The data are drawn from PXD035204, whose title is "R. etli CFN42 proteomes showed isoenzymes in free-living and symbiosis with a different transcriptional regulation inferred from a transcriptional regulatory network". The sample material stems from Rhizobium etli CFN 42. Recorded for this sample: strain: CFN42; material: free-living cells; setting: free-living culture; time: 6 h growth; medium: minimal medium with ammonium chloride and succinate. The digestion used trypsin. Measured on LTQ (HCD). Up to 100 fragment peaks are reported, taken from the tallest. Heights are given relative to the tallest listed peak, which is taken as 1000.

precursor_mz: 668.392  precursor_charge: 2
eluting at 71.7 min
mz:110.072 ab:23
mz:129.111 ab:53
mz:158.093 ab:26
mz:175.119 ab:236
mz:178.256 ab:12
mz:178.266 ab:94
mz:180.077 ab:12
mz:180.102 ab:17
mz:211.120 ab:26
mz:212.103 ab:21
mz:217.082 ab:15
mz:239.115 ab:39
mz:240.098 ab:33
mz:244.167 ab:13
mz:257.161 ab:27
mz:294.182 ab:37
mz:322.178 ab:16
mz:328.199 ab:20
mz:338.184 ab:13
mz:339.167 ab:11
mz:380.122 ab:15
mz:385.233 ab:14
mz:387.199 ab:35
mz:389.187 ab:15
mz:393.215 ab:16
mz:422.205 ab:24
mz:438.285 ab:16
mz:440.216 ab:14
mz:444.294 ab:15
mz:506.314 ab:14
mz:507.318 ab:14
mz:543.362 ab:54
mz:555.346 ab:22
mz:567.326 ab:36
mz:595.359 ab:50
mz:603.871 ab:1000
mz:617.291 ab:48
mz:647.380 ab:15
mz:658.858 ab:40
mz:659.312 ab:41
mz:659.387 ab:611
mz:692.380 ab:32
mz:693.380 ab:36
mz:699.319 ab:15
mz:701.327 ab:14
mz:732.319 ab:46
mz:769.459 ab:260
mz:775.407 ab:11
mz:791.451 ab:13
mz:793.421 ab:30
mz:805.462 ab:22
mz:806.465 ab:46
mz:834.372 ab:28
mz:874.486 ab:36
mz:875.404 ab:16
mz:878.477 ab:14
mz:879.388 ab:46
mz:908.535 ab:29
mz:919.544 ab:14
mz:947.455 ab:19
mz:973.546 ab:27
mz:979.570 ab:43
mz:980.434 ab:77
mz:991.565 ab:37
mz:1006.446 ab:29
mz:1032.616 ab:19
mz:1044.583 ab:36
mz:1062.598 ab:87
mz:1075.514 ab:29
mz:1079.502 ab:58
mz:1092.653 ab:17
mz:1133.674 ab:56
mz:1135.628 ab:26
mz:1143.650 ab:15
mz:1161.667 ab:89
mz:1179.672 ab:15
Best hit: EPLARPEVVAVR
Est. probability: 99%
Close rivals: none found
Modified residues: none; Elemental formula: C59H102N18O17; Explained intensity: 69%; Protein: Pantothenate synthetase (panC, Q2JZU1); Organism: Rhizobium etli
Peak identities:
158.093,y1-17
175.119,y1
257.161,y2-17
322.178,b3-18
328.199,y3-17
385.233,y7^2
393.215,b4-18
438.285,internal-PLAR
444.294,y4
543.362,y5
555.346,y10^2
567.326,b5
595.359,y11-17^2
603.871,y11^2
659.387,precursor-18^2
769.459,y7
775.407,b7-18
793.421,b7
874.486,b8-18
908.535,y8-17
973.546,b9-18
979.570,y9-17
991.565,b9
1044.583,b10-18
1062.598,b10
1092.653,y10-17
1133.674,a11
1143.650,b11-18
1161.667,b11